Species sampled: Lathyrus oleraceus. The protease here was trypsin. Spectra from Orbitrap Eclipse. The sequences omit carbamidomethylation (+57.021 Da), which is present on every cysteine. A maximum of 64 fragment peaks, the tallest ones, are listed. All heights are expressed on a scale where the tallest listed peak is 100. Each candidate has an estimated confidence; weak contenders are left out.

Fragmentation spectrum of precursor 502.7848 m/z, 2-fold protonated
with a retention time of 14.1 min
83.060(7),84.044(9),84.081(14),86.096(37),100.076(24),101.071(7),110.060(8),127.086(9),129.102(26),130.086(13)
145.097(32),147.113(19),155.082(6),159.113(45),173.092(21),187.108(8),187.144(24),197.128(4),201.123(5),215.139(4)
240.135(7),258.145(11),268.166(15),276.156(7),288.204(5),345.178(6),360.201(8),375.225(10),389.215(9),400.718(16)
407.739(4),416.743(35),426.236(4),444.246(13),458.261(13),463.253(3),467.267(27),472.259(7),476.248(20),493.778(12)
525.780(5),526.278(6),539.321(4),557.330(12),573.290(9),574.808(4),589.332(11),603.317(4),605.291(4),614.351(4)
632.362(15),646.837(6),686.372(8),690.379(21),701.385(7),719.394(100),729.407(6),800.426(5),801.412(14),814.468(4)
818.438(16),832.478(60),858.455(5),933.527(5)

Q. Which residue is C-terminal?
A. Residue: lysine (K).

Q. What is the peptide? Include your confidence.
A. ATLSEKVEK
Match confidence: 99%

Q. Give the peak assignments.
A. 147.11 y_1+, 276.16 y_2+, 375.23 y_3+, 632.36 y_5+, 719.39 y_6+, 360.20 y_6++, 832.48 y_7+, 416.74 y_7++, 933.53 y_8+, 467.27 y_8++, 173.09 b_2+, 858.46 b_8+, 129.10 y_1-H2O+, 130.09 y_1-NH3+, 258.15 y_2-H2O+, 614.35 y_5-H2O+, 701.39 y_6-H2O+, 814.47 y_7-H2O+, 407.74 y_7-H2O++, 458.26 y_8-H2O++, 155.08 b_2-H2O+, 268.17 b_3-H2O+, 145.10 a_2+, 493.78 p-H2O++, 187.14 int(TL-CO), 197.13 int(TL-H2O), 201.12 int(LS), 215.14 int(TL), 345.18 int(SEK), 444.25 int(SEKV), 84.04 imm. E-H2O, 84.08 imm. K-NH3, 86.10 imm. L/I

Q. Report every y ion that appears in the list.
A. y1, y2, y3, y5, y6, y7 and y8.